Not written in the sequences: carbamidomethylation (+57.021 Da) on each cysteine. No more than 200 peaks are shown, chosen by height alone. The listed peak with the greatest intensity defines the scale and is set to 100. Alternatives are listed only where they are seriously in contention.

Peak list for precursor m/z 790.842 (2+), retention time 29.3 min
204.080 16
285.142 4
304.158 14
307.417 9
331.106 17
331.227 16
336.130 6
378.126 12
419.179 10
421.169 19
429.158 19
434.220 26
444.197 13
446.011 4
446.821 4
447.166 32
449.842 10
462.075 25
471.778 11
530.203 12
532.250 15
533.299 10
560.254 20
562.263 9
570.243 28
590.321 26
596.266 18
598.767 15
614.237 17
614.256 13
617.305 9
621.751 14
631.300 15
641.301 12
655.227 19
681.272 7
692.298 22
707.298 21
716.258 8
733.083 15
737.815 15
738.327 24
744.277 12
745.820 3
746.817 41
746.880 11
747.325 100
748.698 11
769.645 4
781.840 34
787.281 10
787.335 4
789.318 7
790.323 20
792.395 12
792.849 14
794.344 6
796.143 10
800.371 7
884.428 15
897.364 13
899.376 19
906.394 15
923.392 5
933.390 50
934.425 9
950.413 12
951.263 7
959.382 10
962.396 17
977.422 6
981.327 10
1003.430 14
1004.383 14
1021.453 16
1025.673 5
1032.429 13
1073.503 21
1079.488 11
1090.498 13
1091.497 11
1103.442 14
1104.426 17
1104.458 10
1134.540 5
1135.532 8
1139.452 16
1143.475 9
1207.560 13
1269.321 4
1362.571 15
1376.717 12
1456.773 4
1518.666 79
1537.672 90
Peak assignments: b5-H2O = 429.158, y4 = 434.220, b5 = 447.166, y5 = 533.299, b6 = 560.254, y6-NH3 = 617.305, b7 = 631.300, y14-H2O++ = 738.327, y14++ = 747.325, precursor-H2O++ = 781.840, y7 = 787.335, b8 = 794.344, y8-NH3 = 933.390, y8 = 950.413, y9-H2O = 1003.430, y9 = 1021.453, y10 = 1134.540
Likeliest peptide: SGCAAIAYETVTDAK and an aluminium ion in place of three protons (+23.958 Da), position not fixed by the fragments, 0.90
Protein's organism: Caulobacter vibrioides; Measured neutral mass: 1579.669 Da

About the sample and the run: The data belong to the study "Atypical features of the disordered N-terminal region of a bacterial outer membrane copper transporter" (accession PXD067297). This sample is of Caulobacter vibrioides NA1000 origin. The sample: strain: NA1000; medium: PYE. Protein digestion was performed with trypsin. The instrument in this experiment was timsTOF Pro.